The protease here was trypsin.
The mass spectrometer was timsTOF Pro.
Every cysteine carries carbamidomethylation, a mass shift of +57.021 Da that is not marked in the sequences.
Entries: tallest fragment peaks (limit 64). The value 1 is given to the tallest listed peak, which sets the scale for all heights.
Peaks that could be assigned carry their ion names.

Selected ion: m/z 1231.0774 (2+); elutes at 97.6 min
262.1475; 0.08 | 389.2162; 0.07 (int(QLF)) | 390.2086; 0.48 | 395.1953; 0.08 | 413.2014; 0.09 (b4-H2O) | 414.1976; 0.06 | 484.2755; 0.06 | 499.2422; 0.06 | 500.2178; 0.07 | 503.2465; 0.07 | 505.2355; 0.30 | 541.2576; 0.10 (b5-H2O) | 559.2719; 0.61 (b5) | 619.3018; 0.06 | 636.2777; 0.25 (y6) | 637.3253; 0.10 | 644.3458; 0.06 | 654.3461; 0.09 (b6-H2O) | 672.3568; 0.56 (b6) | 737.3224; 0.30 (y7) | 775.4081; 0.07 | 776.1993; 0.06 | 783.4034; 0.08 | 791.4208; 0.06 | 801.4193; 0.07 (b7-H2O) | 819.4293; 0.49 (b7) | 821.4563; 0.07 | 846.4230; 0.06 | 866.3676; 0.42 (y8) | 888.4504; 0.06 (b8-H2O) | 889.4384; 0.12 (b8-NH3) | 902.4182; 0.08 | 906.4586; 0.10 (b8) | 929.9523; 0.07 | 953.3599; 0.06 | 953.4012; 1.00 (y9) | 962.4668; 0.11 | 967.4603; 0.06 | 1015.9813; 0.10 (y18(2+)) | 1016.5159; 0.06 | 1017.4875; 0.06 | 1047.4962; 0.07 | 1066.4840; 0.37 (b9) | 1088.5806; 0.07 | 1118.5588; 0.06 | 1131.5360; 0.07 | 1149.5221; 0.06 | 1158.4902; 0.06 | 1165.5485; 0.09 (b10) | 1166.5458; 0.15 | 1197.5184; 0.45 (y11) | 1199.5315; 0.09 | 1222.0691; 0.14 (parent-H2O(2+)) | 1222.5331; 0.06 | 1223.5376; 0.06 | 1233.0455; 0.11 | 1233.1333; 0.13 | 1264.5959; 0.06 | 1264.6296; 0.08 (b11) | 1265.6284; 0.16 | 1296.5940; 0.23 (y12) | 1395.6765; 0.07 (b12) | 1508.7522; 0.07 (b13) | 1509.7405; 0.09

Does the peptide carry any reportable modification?
Yes, it carries oxidation on M17.

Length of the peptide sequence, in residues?
Its length is 22 residues.

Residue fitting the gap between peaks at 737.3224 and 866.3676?
The spacing comes out at 129.0452. That corresponds to glutamate (E), residue mass 129.0426.

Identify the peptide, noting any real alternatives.
- LSTEQLFSCVVMLSETM[Oxidation]DGAAR, 0.99

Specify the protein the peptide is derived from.
Uncharacterized protein (EDS130_LOCUS5571, A0A813TN54, Adineta ricciae), residues 81 to 102.